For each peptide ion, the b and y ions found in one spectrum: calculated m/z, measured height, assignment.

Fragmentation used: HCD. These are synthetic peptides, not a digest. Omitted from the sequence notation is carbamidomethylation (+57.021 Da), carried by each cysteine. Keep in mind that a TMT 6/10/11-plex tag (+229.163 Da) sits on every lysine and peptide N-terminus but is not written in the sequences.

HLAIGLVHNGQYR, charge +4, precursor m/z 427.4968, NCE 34
175.119|17 y1
184.118|10 b1^2
240.660|15 b2^2
276.179|11 b3^2
332.721|2 b4^2
338.182|3 y2
361.232|12 b5^2
367.229|100 b1
387.686|33 y6^2
417.774|2 b6^2
437.220|9 y7^2
466.241|2 y3
480.313|25 b2
493.762|3 y8^2
522.273|17 y9^2
523.262|22 y4
551.350|26 b3
578.815|8 y10^2
614.333|3 y11^2
637.305|41 y5
664.434|1 b4
721.456|10 b5
774.364|29 y6
834.540|4 b6
873.433|9 y7
1043.538|4 y9

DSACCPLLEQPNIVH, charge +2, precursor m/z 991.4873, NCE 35
156.077|100 y1
255.145|43 y2
345.197|14 b1
368.229|7 y3
432.229|9 b2
482.272|2 y4
503.266|15 b3
579.325|23 y5
580.327|4 y10^2
663.297|25 b4
823.328|65 b5
836.426|2 y7
920.380|7 b6
949.510|1 y8
1033.464|53 b7
1146.548|34 b8
1159.647|2 y10
1275.591|33 b9
1403.650|26 b10
1614.745|3 b12
1727.829|2 b13
1826.898|2 b14

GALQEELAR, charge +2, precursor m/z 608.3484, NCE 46
175.119|100 y1
246.156|14 y2
287.192|23 b1
358.229|51 b2
359.240|21 y3
471.313|55 b3
599.371|46 b4
617.325|6 y5
728.414|44 b5
745.384|4 y6
857.457|29 b6
858.468|10 y7
929.505|4 y8
970.541|2 b7

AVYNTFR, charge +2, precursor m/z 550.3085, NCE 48
175.119|76 y1
301.207|86 b1
322.187|15 y2
400.276|100 b2
423.235|6 y3
537.278|6 y4
563.339|55 b3
677.382|38 b4
700.341|6 y5
778.430|3 b5
799.410|5 y6

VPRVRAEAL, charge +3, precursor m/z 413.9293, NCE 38
132.102|100 y1
203.139|25 y2
291.700|35 b3^2
329.239|87 b1
419.285|6 b5^2
454.803|8 b6^2
456.275|35 y8^2
519.325|13 b7^2
554.843|2 b8^2
559.320|4 y5
658.388|10 y6
911.542|2 y8

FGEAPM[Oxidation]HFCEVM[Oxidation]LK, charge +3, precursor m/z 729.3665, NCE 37
376.276|45 y1
377.239|8 b1
434.260|6 b2
489.360|35 y2
508.247|19 b7^2
563.303|49 b3
581.781|9 b8^2
634.340|100 b4
636.395|14 y3
654.836|5 y8^2
661.797|7 b9^2
726.318|9 b10^2
731.393|18 b5
735.464|9 y4
775.852|2 b11^2
864.506|6 y5
878.428|36 b6
1015.487|3 b7
1024.537|10 y6
1171.605|5 y7

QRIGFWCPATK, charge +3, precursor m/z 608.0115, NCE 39
120.081|13 F immonium
257.669|9 b2^2
314.211|8 b3^2
323.210|19 y4^2
342.721|5 b4^2
358.229|6 b1
376.276|36 y1
403.226|3 y5^2
416.256|13 b5^2
477.323|52 y2
509.295|14 b6^2
514.330|4 b2
548.361|36 y3
589.311|32 b7^2
627.414|5 b3
637.837|6 b8^2
645.413|100 y4
673.355|9 b9^2
684.435|2 b4
723.879|2 b10^2
732.903|6 y10^2
805.444|12 y5
831.504|8 b5
991.523|2 y6
1017.583|5 b6
1177.614|3 b7
1195.613|1 y8

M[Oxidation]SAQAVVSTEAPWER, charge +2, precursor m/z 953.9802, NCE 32
175.119|45 y1
377.206|27 b1
464.238|9 b2
535.275|18 b3
587.294|36 y4
658.331|100 y5
663.333|18 b4
734.370|18 b5
787.373|9 y6
833.439|27 b6
888.421|18 y7
932.507|36 b7
975.453|55 y8
1074.521|64 y9
1173.590|36 y10
1244.627|45 y11
1249.630|18 b10
1320.667|18 b11
1372.686|27 y12
1443.723|36 y13
1530.755|45 y14

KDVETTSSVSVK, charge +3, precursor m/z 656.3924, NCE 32
294.218|4 b1^2
351.731|77 b2^2
376.276|45 y1
401.265|16 b3^2
465.787|42 b4^2
475.344|26 y2
516.310|33 b5^2
562.376|100 y3
566.834|38 b6^2
610.350|47 b7^2
653.866|60 b8^2
661.445|30 y4
702.455|4 b2
703.401|33 b9^2
746.917|28 b10^2
748.477|27 y5
796.451|7 b11^2
801.523|2 b3
835.509|28 y6
930.566|6 b4
936.556|16 y7
1031.614|2 b5
1037.604|15 y8
1132.661|3 b6
1166.647|8 y9
1219.693|2 b7
1265.715|15 y10
1306.725|4 b8
1405.794|3 b9

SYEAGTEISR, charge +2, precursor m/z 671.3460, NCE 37
175.119|81 y1
262.151|14 y2
317.202|47 b1
375.235|51 y3
480.266|23 b2
504.278|5 y4
605.325|5 y5
609.308|63 b3
680.345|34 b4
733.384|56 y7
737.367|34 b5
838.414|41 b6
862.427|22 y8
967.457|100 b7
1025.490|32 y9
1080.541|20 b8

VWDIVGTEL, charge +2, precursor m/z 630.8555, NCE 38
132.102|9 y1
261.145|3 y2
329.239|16 b1
515.318|4 b2
630.345|100 b3
743.429|80 b4
842.497|22 b5
899.519|13 b6
1000.567|3 b7
1129.609|1 b8

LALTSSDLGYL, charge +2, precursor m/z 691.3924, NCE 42
132.102|5 y1
295.165|13 y2
343.254|33 b1
414.291|61 b2
527.375|64 b3
628.423|37 b4
715.455|13 b5
802.487|7 b6
917.514|100 b7
1030.598|8 b8
1087.620|13 b9

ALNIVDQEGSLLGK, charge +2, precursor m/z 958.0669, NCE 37
301.207|82 b1
376.276|33 y1
414.291|50 b2
433.297|78 y2
528.334|100 b3
546.381|35 y3
641.418|47 b4
659.465|12 y4
740.487|22 b5
746.497|8 y5
803.519|24 y6
855.514|37 b6
932.561|9 y7
983.572|8 b7
1060.620|15 y8
1112.615|7 b8
1169.636|3 b9
1175.647|13 y9
1256.668|7 b10
1274.715|10 y10
1369.752|3 b11
1387.799|3 y11
1482.837|3 b12
1501.842|4 y12
1614.926|2 y13